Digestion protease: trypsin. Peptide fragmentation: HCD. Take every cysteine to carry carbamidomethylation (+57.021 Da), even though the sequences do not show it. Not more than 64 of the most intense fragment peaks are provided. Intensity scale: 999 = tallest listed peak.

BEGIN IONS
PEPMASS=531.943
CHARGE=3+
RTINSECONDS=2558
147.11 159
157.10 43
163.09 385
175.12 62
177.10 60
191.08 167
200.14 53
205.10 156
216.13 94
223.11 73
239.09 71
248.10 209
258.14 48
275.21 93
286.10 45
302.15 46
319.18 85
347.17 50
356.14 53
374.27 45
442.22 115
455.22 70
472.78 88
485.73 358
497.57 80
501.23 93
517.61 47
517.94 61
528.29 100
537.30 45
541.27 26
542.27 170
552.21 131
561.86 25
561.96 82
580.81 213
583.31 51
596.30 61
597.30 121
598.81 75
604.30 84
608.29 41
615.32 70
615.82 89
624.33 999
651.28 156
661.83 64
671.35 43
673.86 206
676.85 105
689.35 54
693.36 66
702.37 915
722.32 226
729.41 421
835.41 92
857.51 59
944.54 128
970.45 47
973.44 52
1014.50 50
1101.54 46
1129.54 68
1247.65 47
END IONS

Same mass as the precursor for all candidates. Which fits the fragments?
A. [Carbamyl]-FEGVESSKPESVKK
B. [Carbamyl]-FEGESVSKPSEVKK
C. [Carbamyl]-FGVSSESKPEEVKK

C; [Carbamyl]-FGVSSESKPEEVKK.

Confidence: very high
Peak annotations: 147.11 (y1); 157.10 (int GV); 163.09 (a1); 191.08 (b1); 216.13 (int SK); 248.10 (b2); 275.21 (y2); 319.18 (a3); 347.17 (b3); 356.14 (int PEE); 374.27 (y3); 472.78 (y8++); 528.29 (y9-H2O++); 537.30 (y9++); 580.81 (y10++); 583.31 (int PEEVK); 624.33 (y11++); 673.86 (y12++); 693.36 (y13-H2O++); 702.37 (y13++); 729.41 (y6); 857.51 (y7); 944.54 (y8); 1247.65 (y11)